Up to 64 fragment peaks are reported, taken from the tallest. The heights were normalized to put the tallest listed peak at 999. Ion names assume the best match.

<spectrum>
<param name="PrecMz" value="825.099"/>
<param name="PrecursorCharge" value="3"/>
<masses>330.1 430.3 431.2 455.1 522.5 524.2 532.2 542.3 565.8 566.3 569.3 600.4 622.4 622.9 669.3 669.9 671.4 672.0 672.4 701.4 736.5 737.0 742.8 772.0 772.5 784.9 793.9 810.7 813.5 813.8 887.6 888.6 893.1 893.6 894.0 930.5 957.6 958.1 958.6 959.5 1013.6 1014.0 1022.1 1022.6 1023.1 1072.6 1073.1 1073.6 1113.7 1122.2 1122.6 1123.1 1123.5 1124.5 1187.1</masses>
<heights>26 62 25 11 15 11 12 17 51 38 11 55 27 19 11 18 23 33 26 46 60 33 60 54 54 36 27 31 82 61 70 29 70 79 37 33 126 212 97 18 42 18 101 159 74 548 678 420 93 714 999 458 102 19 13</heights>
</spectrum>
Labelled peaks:
430.3	y4
600.4	y6 +GI
701.4	y7 +T
887.6	y8 +W
565.8	y10 2+ +SR
622.4	y11 2+ +I
672.0	y12 2+ +V
736.5	y13 2+ +E
772.0	y14 2+ +A
893.1	y16 2+ +EI
1022.1	y18 2+ +EE
1072.6	y19 2+ +T
1122.2	y20 2+ +V
330.1	b3 +TEV
793.9	b14 2+
671.4	b6-H2O
888.6	y8 13C
Assignment: TEVTEEEIAEVISRWTGIPVSK, high, 99%
Modified residues: none
Monoisotopic mass: 2472.2748 Da
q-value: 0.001

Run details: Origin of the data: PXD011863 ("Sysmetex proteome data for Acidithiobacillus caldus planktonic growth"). The sample was taken from Acidithiobacillus caldus. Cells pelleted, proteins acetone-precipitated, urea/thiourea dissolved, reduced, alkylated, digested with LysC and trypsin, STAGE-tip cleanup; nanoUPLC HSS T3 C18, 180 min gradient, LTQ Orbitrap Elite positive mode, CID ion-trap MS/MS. Sample conditions: material: planktonic cells. Proteolytic enzyme: trypsin. Instrument of acquisition: LTQ Orbitrap Elite. Fragment m/z values are accurate only to about 0.5.